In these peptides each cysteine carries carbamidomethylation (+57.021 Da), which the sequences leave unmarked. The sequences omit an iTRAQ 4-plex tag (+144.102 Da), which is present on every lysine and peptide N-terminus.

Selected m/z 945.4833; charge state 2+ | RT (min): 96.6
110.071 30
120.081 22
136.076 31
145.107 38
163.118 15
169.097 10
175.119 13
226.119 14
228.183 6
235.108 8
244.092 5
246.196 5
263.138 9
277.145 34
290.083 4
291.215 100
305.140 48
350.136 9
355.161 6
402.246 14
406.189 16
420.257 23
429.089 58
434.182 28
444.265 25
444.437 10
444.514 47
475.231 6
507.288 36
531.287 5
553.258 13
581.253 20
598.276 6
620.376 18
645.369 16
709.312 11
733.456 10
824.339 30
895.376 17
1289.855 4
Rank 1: CEFQDAYVLLSEK
Confidence: high
Theoretical neutral mass: 1888.9484 Da | Mass error: +1.9 ppm | Cleavages seen: 11 of 12 | Protein match: 60 kDa heat shock protein, mitochondrial (HSPD1, P10809) | Species: Homo sapiens | Precursor neutral mass: 1888.952 Da
Ions assigned: 120.081 [F immonium], 136.076 [Y immonium], 235.108 [internal-AY], 244.092 [internal-QD], 263.138 [internal-YV], 277.145 [a1], 291.215 [y1], 305.140 [b1], 350.136 [internal-DAY], 402.246 [y2-H2O], 406.189 [a2], 420.257 [y2], 434.182 [b2], 507.288 [y3], 553.258 [a3], 581.253 [b3], 620.376 [y4], 709.312 [b4], 733.456 [y5], 824.339 [b5], 895.376 [b6]

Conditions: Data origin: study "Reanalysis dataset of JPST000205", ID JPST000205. The sample material stems from Homo sapiens. Quantitative proteomics comparing a metastatic clone of the colorectal cancer cell line HCT116 with its non-metastatic parent clone. Samples were iTRAQ 4-plex labelled (metastatic: 116/117. Sample conditions: strain: HCT116; material: cells; health: colorectal cancer; itraq mix: metastatic clone (116, 117) vs non-metastatic parent clone (114, 115). Digestion enzyme: trypsin. Mass spectrometer used: LTQ Orbitrap Velos.